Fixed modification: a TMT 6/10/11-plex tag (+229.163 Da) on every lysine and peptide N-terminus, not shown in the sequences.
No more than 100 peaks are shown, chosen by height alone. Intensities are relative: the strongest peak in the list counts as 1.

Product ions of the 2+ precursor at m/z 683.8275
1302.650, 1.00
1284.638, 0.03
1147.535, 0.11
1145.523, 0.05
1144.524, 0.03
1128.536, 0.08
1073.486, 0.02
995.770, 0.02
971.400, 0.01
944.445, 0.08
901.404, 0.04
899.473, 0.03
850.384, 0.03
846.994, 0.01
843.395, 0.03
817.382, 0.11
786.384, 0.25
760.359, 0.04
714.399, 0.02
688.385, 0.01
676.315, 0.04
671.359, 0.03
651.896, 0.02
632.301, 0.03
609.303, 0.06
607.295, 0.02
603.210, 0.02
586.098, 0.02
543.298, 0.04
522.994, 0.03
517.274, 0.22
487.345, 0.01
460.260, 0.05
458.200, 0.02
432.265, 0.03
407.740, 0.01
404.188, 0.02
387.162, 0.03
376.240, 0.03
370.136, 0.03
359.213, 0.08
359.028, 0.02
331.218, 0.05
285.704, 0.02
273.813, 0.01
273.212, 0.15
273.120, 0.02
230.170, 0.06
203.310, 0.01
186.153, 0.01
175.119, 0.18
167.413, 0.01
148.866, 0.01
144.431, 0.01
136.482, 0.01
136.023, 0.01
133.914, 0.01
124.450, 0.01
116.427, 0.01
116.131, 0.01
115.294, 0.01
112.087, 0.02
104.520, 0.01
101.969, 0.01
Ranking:
  ETM[Oxidation]QDLNDR, 0.99
Modified residues: oxidation on M3 | Elemental formula: C51[13C]4H92N15[15N]O22S | Precursor error: +0.5 ppm | Share of listed intensity explained: 40% | Backbone bonds with an ion: 7 of 8 | Neutral mass: 1365.640 Da | Residues the ladder does not order: N7-D8
Ion assignments: 112.09 imm. R-NH3, 175.12 y1, 230.17 tag ion, 273.12 y2-NH3, 331.22 a1, 359.21 b1, 387.16 y3-NH3, 404.19 y3, 432.27 a2, 460.26 b2, 517.27 y4, 543.30 b3-CH4SO, 607.30 b3, 632.30 y5, 671.36 b4-CH4SO, 760.36 y6, 786.38 b5-CH4SO, 843.40 y7-CH4SO, 850.38 b5, 899.47 b6-CH4SO, 944.45 y8-CH4SO, 1128.54 b8-CH4SO

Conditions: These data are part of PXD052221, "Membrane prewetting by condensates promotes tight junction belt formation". In terms of species, the sample is from Canis lupus familiaris. Recorded for this sample: strain: MDCK-II. Digestion enzyme: trypsin. Run on Orbitrap Fusion Lumos.